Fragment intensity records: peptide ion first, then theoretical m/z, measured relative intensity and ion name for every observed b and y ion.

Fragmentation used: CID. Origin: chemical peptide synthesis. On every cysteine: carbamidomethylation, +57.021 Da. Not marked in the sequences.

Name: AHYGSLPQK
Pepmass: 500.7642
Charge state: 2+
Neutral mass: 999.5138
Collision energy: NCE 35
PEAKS
    add_peak(854.416, 7) <b8>
    add_peak(792.425, 100) <y7>
    add_peak(726.357, 1) <b7>
    add_peak(629.304, 59) <b6>
    add_peak(572.340, 4) <y5>
    add_peak(516.220, 2) <b5>
    add_peak(485.308, 4) <y4>
    add_peak(465.246, 31) <y8++>
    add_peak(429.188, 2) <b4>
    add_peak(372.224, 51) <y3>
    add_peak(209.103, 58) <b2>
    add_peak(147.113, 1) <y1>

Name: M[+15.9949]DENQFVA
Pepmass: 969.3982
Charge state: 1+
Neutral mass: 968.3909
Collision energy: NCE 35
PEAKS
    add_peak(880.351, 100) <b7>
    add_peak(781.282, 46) <b6>
    add_peak(707.336, 2) <y6>
    add_peak(634.214, 17) <b5>
    add_peak(578.293, 2) <y5>
    add_peak(506.155, 3) <b4>
    add_peak(392.112, 2) <b3>

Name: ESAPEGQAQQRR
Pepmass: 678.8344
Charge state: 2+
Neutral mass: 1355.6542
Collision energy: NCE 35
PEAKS
    add_peak(1182.550, 6) <b11>
    add_peak(658.374, 4) <y5>
    add_peak(614.313, 100) <y11++>
    add_peak(571.236, 4) <b6>
    add_peak(570.797, 14) <y10++>
    add_peak(535.279, 20) <y9++>
    add_peak(422.231, 73) <y7++>
    add_peak(393.720, 2) <y6++>

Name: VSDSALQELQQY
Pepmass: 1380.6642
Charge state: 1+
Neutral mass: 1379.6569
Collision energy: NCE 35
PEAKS
    add_peak(1199.590, 100) <b11>
    add_peak(1194.564, 2) <y10>
    add_peak(1079.537, 2) <y9>
    add_peak(1071.532, 62) <b10>
    add_peak(992.505, 2) <y8>
    add_peak(943.473, 52) <b9>
    add_peak(921.468, 9) <y7>
    add_peak(830.389, 27) <b8>
    add_peak(808.384, 14) <y6>
    add_peak(701.346, 12) <b7>
    add_peak(680.325, 4) <y5>
    add_peak(573.288, 5) <b6>
    add_peak(551.282, 1) <y4>
    add_peak(438.198, 2) <y3>

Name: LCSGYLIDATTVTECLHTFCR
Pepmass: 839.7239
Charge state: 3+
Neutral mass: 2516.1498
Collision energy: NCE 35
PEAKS
    add_peak(1223.530, 2) <y9>
    add_peak(1202.540, 4) <y20++>
    add_peak(1122.482, 100) <y8>
    add_peak(1079.009, 18) <y18++>
    add_peak(1050.498, 9) <y17++>
    add_peak(1018.477, 1) <b18++>
    add_peak(993.471, 1) <b9>
    add_peak(968.966, 31) <y16++>
    add_peak(967.953, 1) <b17++>
    add_peak(922.434, 1) <b8>
    add_peak(912.424, 28) <y15++>
    add_peak(855.882, 22) <y14++>
    add_peak(807.407, 6) <b7>
    add_peak(798.369, 7) <y13++>
    add_peak(720.325, 3) <y5>
    add_peak(712.326, 3) <y11++>
    add_peak(694.323, 4) <b6>
    add_peak(661.803, 2) <y10++>
    add_peak(612.268, 2) <y9++>
    add_peak(583.266, 2) <y4>
    add_peak(581.239, 3) <b5>
    add_peak(274.122, 3) <b2>

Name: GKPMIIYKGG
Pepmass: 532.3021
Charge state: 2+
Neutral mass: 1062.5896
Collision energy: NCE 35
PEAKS
    add_peak(931.543, 4) <b8>
    add_peak(878.480, 100) <y8>
    add_peak(803.448, 13) <b7>
    add_peak(781.428, 5) <y7>
    add_peak(650.387, 14) <y6>
    add_peak(640.385, 10) <b6>
    add_peak(537.303, 6) <y5>
    add_peak(503.791, 3) <y9++>
    add_peak(494.786, 8) <b9++>
    add_peak(466.275, 5) <b8++>
    add_peak(439.744, 55) <y8++>
    add_peak(424.219, 10) <y4>
    add_peak(414.217, 3) <b4>
    add_peak(402.228, 2) <b7++>
    add_peak(283.176, 1) <b3>
    add_peak(261.156, 4) <y3>
    add_peak(186.124, 17) <b2>

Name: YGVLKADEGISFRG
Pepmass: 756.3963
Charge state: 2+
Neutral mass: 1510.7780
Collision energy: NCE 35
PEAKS
    add_peak(1280.652, 2) <b12>
    add_peak(1192.632, 10) <y11>
    add_peak(1133.584, 2) <b11>
    add_peak(1079.548, 40) <y10>
    add_peak(1046.552, 10) <b10>
    add_peak(951.453, 100) <y9>
    add_peak(933.468, 4) <b9>
    add_peak(880.416, 41) <y8>
    add_peak(876.446, 12) <b8>
    add_peak(765.389, 37) <y7>
    add_peak(747.404, 22) <b7>
    add_peak(718.880, 19) <b13++>
    add_peak(674.865, 6) <y13++>
    add_peak(646.354, 12) <y12++>
    add_peak(636.346, 30) <y6>
    add_peak(632.377, 16) <b6>
    add_peak(596.820, 22) <y11++>
    add_peak(579.325, 5) <y5>
    add_peak(567.295, 3) <b11++>
    add_peak(561.340, 5) <b5>
    add_peak(540.278, 25) <y10++>
    add_peak(523.779, 1) <b10++>
    add_peak(467.237, 6) <b9++>
    add_peak(466.241, 20) <y4>
    add_peak(433.245, 9) <b4>
    add_peak(383.198, 2) <y7++>
    add_peak(379.209, 2) <y3>
    add_peak(320.160, 20) <b3>
    add_peak(221.092, 3) <b2>

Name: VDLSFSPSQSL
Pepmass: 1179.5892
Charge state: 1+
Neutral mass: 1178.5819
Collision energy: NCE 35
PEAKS
    add_peak(1080.521, 2) <y10>
    add_peak(1048.495, 41) <b10>
    add_peak(965.494, 20) <y9>
    add_peak(961.463, 41) <b9>
    add_peak(852.410, 14) <y8>
    add_peak(833.404, 5) <b8>
    add_peak(765.378, 16) <y7>
    add_peak(746.372, 2) <b7>
    add_peak(649.319, 5) <b6>
    add_peak(618.309, 52) <y6>
    add_peak(562.287, 2) <b5>
    add_peak(531.277, 100) <y5>
    add_peak(434.225, 2) <y4>

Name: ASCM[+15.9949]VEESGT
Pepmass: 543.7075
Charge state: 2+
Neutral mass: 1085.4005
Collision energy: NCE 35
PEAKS
    add_peak(823.296, 29) <b7>
    add_peak(694.253, 100) <b6>
    add_peak(565.211, 86) <b5>
    add_peak(522.204, 100) <y5>
    add_peak(466.142, 29) <b4>
    add_peak(393.162, 57) <y4>

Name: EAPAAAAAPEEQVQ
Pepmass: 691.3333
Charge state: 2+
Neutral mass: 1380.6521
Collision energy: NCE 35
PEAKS
    add_peak(1235.590, 10) <b13>
    add_peak(1136.522, 2) <b12>
    add_peak(1008.463, 1) <b11>
    add_peak(942.453, 7) <y9>
    add_peak(879.421, 1) <b10>
    add_peak(871.416, 7) <y8>
    add_peak(800.378, 52) <y7>
    add_peak(729.341, 100) <y6>
    add_peak(653.325, 89) <b8>
    add_peak(582.288, 45) <b7>
    add_peak(511.251, 6) <b6>
    add_peak(440.214, 3) <b5>

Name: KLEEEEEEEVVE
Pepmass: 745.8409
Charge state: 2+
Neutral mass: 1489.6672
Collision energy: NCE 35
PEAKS
    add_peak(1343.621, 7) <b11>
    add_peak(1244.553, 55) <b10>
    add_peak(1145.484, 15) <b9>
    add_peak(1016.442, 4) <b8>
    add_peak(991.410, 1) <y8>
    add_peak(887.399, 3) <b7>
    add_peak(862.368, 2) <y7>
    add_peak(758.357, 3) <b6>
    add_peak(733.325, 1) <y6>
    add_peak(672.314, 100) <b11++>
    add_peak(629.314, 6) <b5>
    add_peak(622.780, 92) <b10++>
    add_peak(604.282, 3) <y5>
    add_peak(573.246, 13) <b9++>
    add_peak(500.271, 4) <b4>
    add_peak(475.240, 1) <y4>
    add_peak(371.229, 2) <b3>
    add_peak(346.197, 2) <y3>
    add_peak(247.129, 8) <y2>

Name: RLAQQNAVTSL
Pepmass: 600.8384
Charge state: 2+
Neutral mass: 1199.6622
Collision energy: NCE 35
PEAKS
    add_peak(982.543, 40) <b9>
    add_peak(931.484, 1) <y9>
    add_peak(881.495, 100) <b8>
    add_peak(860.447, 2) <y8>
    add_peak(782.427, 21) <b7>
    add_peak(732.389, 3) <y7>
    add_peak(711.390, 5) <b6>
    add_peak(535.291, 20) <b10++>
    add_peak(491.775, 31) <b9++>
    add_peak(490.287, 4) <y5>
    add_peak(469.288, 9) <b4>
    add_peak(441.251, 19) <b8++>
    add_peak(419.250, 8) <y4>
    add_peak(391.717, 6) <b7++>
    add_peak(341.230, 3) <b3>
    add_peak(320.182, 36) <y3>
    add_peak(270.192, 2) <b2>
    add_peak(219.134, 18) <y2>